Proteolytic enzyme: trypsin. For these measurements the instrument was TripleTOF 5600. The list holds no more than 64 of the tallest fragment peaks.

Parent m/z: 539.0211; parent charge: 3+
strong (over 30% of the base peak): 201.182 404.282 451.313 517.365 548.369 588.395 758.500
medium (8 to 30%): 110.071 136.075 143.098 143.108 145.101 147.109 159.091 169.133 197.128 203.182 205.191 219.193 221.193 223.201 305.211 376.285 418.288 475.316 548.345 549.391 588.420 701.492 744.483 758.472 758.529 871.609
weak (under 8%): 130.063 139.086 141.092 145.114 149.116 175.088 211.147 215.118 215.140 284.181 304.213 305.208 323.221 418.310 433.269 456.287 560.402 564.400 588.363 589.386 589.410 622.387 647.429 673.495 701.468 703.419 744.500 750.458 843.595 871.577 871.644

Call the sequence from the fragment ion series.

Precursor m/z 539.0211 at 3+ works out to 1614.041 Da neutral mass.

The y-ion series, read from the C-terminus, with a start of 19.018 (water plus a proton):
y1 451.313: +432.295 = K(+304.21)
y2 548.369: +97.056 = P
y3 647.429: +99.060 = V
y4 744.500: +97.071 = P
Whole peptide (MH+) minus the last y ion: 870.55 = a gap, not read here

b series read N-terminus first; origin at a proton (1.007):
b1 404.282: +403.275 = V with the terminal +304.21
b2 517.365: +113.083 = L/I
b3 588.395: +71.030 = A
b4 701.492: +113.097 = L/I
b5 758.500: +57.008 = G
b6 871.577: +113.077 = L/I

The match is the peptide [iTRAQ8plex]-VIALGLPVPK[iTRAQ8plex]. Its calculated mass is 1614.069 Da. The steps do not tell L from I, so the letters chosen there are not shown by the ladders.

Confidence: high
Ion assignments: y(1) at 451.313, y(2) at 548.369, y(3) at 647.429, y(4) at 744.500, b(1) at 404.282, b(2) at 517.365, b(3) at 588.395, b(4) at 701.492, b(5) at 758.500, b(6) at 871.577, a(1) at 376.285, a(3) at 560.402, a(6) at 843.595, internal PV-CO at 169.133, internal PV at 197.128, tag ion at 305.211